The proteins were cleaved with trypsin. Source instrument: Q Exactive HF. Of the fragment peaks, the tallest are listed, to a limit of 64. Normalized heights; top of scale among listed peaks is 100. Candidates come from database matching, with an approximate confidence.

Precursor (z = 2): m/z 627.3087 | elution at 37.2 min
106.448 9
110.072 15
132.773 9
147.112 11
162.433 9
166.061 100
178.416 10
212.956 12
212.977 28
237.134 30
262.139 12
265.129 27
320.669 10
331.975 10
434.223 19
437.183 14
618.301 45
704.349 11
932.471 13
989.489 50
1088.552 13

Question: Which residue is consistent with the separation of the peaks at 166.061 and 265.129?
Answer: Observed 99.068, residue mass 99.068, matched to valine (V).

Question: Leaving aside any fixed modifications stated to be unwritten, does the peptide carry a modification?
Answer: Yes. Modification list: formylation on the N-terminus.

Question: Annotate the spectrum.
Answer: y(1) +K 147.112, y(2) +D 262.139, y(4) +TA 434.223, y(7) +GNV 704.349, y(9) +DL 932.471, y(10) +G 989.489, y(11) +V 1088.552, b(1) +[Formyl]-H 166.061, b(2) +V 265.129, b(4) +GD 437.183, a(2) 237.134, parent-H2O^2+ 618.301, Imm-H 110.072

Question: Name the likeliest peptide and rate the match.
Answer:
1. [Formyl]-HVGDLGNVTADK: high, 85%